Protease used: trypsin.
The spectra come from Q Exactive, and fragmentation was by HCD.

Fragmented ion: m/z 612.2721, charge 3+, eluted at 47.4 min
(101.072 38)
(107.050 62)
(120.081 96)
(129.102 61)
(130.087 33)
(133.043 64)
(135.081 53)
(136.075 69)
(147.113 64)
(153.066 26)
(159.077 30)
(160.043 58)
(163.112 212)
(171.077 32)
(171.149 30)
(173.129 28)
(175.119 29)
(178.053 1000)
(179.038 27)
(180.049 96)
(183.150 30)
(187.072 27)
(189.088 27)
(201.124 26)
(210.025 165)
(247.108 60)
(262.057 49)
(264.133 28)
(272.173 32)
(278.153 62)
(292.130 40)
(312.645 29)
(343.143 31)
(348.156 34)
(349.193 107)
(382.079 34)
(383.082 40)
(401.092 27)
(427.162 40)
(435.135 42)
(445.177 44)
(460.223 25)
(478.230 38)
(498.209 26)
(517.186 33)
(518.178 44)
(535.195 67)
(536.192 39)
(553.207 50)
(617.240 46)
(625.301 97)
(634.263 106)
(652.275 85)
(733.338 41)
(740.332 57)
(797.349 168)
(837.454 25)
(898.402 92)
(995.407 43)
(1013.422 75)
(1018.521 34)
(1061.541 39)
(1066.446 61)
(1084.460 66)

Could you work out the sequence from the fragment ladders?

Charge 3+ and m/z 612.2721 put the neutral mass of the precursor at 1833.794 Da.

The y ladder begins at 19.018 (water plus a proton) and is read from the C-terminus:
y1 147.113: +128.095 = K
y2 278.153: +131.040 = M
y3 349.193: +71.040 = A
y4 478.230: +129.037 = E
y5 625.301: +147.071 = F
y6 740.332: +115.031 = D
y7 797.349: +57.017 = G
y8 898.402: +101.053 = T
y9 1013.422: +115.020 = D
y10 1084.460: +71.038 = A
Whole peptide (MH+) minus the last y ion: 750.34 = a gap, not read here

Beginning at a proton (1.007), read the b ions from the N-terminus:
b2 292.130: +291.123 = a gap (could be Q + Y, in either order)
b4 553.207: +261.077 = a gap (could be C(+57.02) + T, or M(+15.99) + N, in either order)
b5 652.275: +99.068 = V

b 652.275 plus y 1084.460 differs from the neutral mass plus two protons by 99.07 = V

Combined: [291.123 Da][261.077 Da]VVADTGDFEAMK. These steps give only the mass of each gap.

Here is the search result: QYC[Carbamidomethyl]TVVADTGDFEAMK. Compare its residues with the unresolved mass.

291.123 = QY (calculated 291.122)
261.077 = C[Carbamidomethyl]T (calculated 261.078)
Its calculated mass is 1833.791 Da, and the precursor gives 1833.794.

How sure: secure, 99%
Marked peaks: 101.07 is a1 | 120.08 is imm(F) | 129.10 is y1-H2O | 130.09 is y1-NH3 | 133.04 is imm(C(cam)) | 136.08 is imm(Y) | 147.11 is y1 | 264.13 is a2 | 278.15 is y2 | 292.13 is b2 | 348.16 is FEA internal | 349.19 is y3 | 435.14 is b3-NH3 | 460.22 is y4-H2O | 478.23 is y4 | 498.21 is y9-H2O²⁺ | 535.20 is b4-H2O | 553.21 is b4 | 625.30 is y5 | 634.26 is b5-H2O | 652.28 is b5 | 733.34 is b6-H2O | 740.33 is y6 | 797.35 is y7 | 898.40 is y8 | 995.41 is y9-H2O | 1013.42 is y9 | 1066.45 is y10-H2O | 1084.46 is y10